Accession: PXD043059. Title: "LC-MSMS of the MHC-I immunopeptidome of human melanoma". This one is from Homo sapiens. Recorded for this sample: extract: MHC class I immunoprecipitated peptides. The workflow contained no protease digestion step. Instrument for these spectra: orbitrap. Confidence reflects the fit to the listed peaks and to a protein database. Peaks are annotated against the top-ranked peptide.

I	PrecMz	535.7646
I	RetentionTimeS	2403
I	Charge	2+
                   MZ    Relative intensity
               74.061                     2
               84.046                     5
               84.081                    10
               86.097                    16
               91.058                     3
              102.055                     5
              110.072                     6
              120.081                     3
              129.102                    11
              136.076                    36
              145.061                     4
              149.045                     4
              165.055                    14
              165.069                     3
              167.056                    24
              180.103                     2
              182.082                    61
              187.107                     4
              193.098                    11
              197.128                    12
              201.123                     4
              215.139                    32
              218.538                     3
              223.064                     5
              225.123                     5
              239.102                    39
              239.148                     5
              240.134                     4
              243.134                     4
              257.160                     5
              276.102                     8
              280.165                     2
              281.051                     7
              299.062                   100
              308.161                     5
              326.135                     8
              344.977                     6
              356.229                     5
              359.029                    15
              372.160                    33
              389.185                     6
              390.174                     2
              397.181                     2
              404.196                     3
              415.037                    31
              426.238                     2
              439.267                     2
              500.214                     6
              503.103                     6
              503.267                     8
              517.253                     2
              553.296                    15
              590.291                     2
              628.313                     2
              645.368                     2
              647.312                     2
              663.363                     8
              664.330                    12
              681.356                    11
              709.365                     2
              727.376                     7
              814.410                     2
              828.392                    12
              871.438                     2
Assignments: 84.046 [immonium E-H2O], 84.081 [immonium K-NH3], 86.097 [immonium L/I], 102.055 [a(1)], 136.076 [immonium Y], 145.061 [SG internal], 182.082 [y(1)], 187.107 [VS internal], 215.139 [a(2)], 225.123 [b(2)-H2O], 239.102 [y(2)], 243.134 [b(2)], 257.160 [QK internal], 276.102 [M[Oxidation]Q internal], 326.135 [y(3)], 356.229 [QKV internal], 372.160 [b(3)-H2O], 389.185 [LM[Oxidation]Q internal], 404.196 [M[Oxidation]QK internal], 500.214 [b(4)-H2O], 503.267 [M[Oxidation]QKV internal], 553.296 [y(5)], 628.313 [b(5)-H2O], 664.330 [y(6)-NH3], 681.356 [y(6)], 727.376 [b(6)-H2O], 814.410 [b(7)-H2O], 828.392 [y(7)], 871.438 [b(8)-H2O]
Putative peptide: ELM[Oxidation]QKVSGY [secure]
Molecular formula: C46H75N11O16S | Share of listed intensity explained: 54% | Backbone bonds with an ion: 6 of 8 | Taxon: Homo sapiens | Residues the ladder does not order: E1-L2, K5-V6